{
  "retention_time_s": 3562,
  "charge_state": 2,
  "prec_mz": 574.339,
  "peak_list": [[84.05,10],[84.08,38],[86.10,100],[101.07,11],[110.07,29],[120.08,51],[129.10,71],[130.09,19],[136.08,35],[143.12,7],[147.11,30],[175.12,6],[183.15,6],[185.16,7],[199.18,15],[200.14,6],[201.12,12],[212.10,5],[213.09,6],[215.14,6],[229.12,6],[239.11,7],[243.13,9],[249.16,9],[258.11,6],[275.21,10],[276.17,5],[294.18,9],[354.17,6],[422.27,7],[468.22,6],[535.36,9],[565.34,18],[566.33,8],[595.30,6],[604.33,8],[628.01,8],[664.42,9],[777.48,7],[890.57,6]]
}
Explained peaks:
  147.11 y1+ +K
  275.21 y2+ +K
  422.27 y3+ +F
  535.36 y4+ +L
  664.42 y5+ +E
  777.48 y6+ +L
  890.57 y7+ +L
  258.11 b2+ +QE
  129.10 y1-H2O+
  130.09 y1-NH3+
  354.17 b3-NH3+
  595.30 b5-H2O+
  101.07 a1+
  565.34 precursor-H2O++
  215.14 internal-EL-CO
  243.13 internal-EL
  276.17 internal-FK
  84.05 Imm-E-H2O
  84.08 Imm-K-NH3
  86.10 Imm-L/I
  120.08 Imm-F
What it could be:
1. QELLELFKK, probability 0.99
Formula: C54H90N12O15
Calculated mass: 1146.6649 Da
Intensity explained: 69%
Protein: Large subunit GTPase 1 homolog (Lsg1, Q3UM18)
Position in protein: 353-361
Taxon: Mus musculus
Neutral mass: 1146.663 Da
Residues the ladder does not order: Q1-E2

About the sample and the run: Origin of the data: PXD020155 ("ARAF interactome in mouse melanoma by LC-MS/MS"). The sample is from Mus musculus. NP40 lysis; anti-ARAF immunoprecipitation with protein-A magnetic beads; on-bead trypsin/LysC digestion; C18 StageTip desalting; nanoLC on a 50 cm C18 column; Q Exactive HF-X, data-dependent top-20 HCD, label-free. Experimental condition: strain: NRAS-mutated mouse melanoma cells; material: cultured melanoma cells; medium: HAM F-12 with 10% fetal bovine serum; extract: anti-ARAF immunoprecipitation, on-bead tryptic digest. Enzyme: trypsin. Recorded with HCD fragmentation (instrument: Q Exactive HF-X).